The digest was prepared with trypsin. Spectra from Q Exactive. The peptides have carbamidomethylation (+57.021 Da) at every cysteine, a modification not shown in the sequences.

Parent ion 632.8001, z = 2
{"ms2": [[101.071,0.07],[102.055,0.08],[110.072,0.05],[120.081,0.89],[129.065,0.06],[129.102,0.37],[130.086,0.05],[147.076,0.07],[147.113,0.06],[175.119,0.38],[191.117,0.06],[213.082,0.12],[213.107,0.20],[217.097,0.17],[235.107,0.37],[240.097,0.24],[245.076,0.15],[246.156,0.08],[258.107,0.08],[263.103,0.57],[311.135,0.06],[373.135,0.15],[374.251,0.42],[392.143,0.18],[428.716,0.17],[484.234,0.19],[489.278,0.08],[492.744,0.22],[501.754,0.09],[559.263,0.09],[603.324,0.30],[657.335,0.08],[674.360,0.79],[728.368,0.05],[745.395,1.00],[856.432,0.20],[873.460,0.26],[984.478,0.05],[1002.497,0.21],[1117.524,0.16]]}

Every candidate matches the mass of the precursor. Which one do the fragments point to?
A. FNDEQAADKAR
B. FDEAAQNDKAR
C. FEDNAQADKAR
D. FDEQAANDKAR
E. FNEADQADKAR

Choice D (FDEQAANDKAR).

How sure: 0.99
Explained peaks:
175.12,y1
246.16,y2
374.25,y3
489.28,y4
603.32,y5
674.36,y6
745.40,y7
873.46,y8
1002.50,y9
501.75,y9 2+
1117.52,y10
559.26,y10 2+
263.10,b2
392.14,b3
657.34,y6-NH3
728.37,y7-NH3
856.43,y8-NH3
428.72,y8-NH3 2+
984.48,y9-H2O
492.74,y9-H2O 2+
235.11,a2
240.10,EQ-H2O internal
245.08,DE internal
258.11,EQ internal
373.14,DEQ internal
101.07,Imm-Q
102.06,Imm-E
120.08,Imm-F